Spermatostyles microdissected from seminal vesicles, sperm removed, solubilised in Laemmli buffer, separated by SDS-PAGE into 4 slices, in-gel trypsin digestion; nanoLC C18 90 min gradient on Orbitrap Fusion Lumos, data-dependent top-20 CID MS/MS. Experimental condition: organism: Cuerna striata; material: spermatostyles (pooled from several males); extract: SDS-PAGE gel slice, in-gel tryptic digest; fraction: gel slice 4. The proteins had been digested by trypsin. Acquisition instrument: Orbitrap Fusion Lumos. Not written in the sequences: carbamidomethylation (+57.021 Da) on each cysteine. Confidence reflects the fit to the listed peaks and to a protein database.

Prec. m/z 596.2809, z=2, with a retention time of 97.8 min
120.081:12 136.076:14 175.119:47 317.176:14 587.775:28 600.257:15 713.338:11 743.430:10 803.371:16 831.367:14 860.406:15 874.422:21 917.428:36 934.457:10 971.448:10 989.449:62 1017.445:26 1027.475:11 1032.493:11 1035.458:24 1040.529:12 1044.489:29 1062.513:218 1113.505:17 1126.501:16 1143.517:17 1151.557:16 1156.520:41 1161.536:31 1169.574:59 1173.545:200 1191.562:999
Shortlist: not identified
Measured neutral mass: 1190.547 Da